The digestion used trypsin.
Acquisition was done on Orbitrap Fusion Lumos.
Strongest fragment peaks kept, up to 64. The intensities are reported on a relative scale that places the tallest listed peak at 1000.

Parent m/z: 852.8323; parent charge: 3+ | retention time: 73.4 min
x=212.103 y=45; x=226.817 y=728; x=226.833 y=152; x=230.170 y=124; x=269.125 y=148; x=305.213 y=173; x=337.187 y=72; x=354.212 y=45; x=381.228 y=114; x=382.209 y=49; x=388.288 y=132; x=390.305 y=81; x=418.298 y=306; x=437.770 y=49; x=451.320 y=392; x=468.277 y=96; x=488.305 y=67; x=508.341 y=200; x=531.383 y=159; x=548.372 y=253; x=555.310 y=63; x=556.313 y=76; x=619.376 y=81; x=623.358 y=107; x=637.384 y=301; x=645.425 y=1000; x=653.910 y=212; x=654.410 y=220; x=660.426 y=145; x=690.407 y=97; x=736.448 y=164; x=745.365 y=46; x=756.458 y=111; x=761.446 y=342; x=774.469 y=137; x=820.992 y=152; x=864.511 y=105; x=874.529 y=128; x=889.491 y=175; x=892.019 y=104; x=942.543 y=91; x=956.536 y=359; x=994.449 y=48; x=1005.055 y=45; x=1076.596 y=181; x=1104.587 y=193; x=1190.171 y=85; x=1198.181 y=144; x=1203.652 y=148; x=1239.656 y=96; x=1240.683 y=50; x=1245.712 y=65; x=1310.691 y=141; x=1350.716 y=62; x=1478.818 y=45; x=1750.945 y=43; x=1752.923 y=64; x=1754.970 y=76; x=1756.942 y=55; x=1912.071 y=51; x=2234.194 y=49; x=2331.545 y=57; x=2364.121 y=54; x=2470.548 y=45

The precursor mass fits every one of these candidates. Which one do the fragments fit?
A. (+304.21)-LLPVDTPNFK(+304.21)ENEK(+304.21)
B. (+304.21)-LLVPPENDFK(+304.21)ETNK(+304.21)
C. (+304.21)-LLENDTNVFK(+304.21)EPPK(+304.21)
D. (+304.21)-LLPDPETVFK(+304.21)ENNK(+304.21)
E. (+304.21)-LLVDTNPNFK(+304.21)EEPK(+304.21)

Result: C, (+304.21)-LLENDTNVFK(+304.21)EPPK(+304.21).

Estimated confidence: 99%
Interpreted peaks:
y1 +K(+304.21): 451.32
y2 +P: 548.37
y3 +P: 645.43
b1 +(+304.21)-L: 418.30
b2 +L: 531.38
b3 +E: 660.43
b4 +N: 774.47
b5 +D: 889.49
b7 +TN: 1104.59
b8 +V: 1203.65
b9 +F: 1350.72
b10^2+ +K(+304.21): 892.02
b11 +E: 1912.07
b11^2+: 956.54
b12^2+ +P: 1005.06
b4-H2O: 756.46
a1: 390.31
a7: 1076.60
whole tag: 305.21